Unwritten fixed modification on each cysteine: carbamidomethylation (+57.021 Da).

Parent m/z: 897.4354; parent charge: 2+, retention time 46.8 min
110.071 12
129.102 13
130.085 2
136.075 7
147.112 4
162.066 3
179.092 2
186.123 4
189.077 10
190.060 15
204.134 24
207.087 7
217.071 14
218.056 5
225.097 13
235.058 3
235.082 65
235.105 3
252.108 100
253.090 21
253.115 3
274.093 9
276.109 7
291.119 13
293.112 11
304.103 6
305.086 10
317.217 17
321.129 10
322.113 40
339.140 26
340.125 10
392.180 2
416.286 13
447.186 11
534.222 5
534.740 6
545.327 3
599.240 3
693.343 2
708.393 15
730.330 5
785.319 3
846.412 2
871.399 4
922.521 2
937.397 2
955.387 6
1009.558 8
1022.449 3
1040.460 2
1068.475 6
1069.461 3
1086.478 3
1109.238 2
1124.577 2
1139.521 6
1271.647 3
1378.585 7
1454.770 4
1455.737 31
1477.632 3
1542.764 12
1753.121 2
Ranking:
* NHSPSFN[+0.9840]STIYEVIGK, 99%
Modified residues: deamidation on N7
Elemental formula: C80H120N20O27
Monoisotopic mass: 1792.8632 Da
Precursor mass error: -3.9 ppm
Explained intensity: 74%
Bonds covered: 12 of 15
Observed mass: 1792.856 Da
Ions assigned: imm H at 110.071, y1-H2O at 129.102, y1-NH3 at 130.085, imm Y at 136.075, y1 at 147.112, y2-H2O at 186.123, y2 at 204.134, internal HS-H2O at 207.087, internal HS at 225.097, b2-NH3 at 235.082, internal SF at 235.105, b2 at 252.108, internal YE at 293.112, y3 at 317.217, b3-H2O at 321.129, b3-NH3 at 322.113, b3 at 339.140, internal YEV at 392.180, y4 at 416.286, internal PSFN[+0.9840] at 447.186, b10-H2O^2 at 534.740, y5 at 545.327, y6 at 708.393, b13-H2O^2 at 730.330, b7 at 785.319, y8 at 922.521, b9-H2O at 955.387, y9 at 1009.558, b10-H2O at 1068.475, b10-NH3 at 1069.461, b10 at 1086.478, y10 at 1124.577, y11 at 1271.647, b12 at 1378.585, y13 at 1455.737, y14 at 1542.764

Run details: The sample under study is from Homo sapiens. Protein cleavage by trypsin. Which fragmentation method? HCD.